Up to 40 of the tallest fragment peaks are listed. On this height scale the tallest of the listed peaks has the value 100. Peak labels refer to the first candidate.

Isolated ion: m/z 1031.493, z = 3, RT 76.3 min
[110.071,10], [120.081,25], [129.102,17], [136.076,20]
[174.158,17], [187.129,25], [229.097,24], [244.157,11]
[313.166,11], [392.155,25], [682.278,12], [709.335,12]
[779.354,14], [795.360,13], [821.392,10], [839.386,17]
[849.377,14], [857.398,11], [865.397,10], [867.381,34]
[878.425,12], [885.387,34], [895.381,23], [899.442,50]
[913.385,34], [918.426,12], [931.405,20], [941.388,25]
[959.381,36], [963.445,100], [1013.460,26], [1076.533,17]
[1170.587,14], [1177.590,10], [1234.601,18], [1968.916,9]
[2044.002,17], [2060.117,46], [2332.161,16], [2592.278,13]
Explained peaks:
120.081 → imm(F)
129.102 → y1-H2O
136.076 → imm(Y)
229.097 → b2
392.155 → b3
682.278 → y6
709.335 → b6
779.354 → b7-NH3
795.360 → y7
849.377 → y8-NH3
963.445 → y9
1076.533 → y10
1177.590 → y11
1234.601 → y12
Best match: NNYFGLSPSQITFFNQGTLPALDM(ox)SGEK - good
PTMs: oxidation on M24
Molecular formula: C138H206N34O45S
Bonds covered: 9 of 27
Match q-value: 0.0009
Stretches of unproven order: F4-L6, S7-Q16, P20-A21, D23-K28

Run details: The peptides come from proteins digested with trypsin.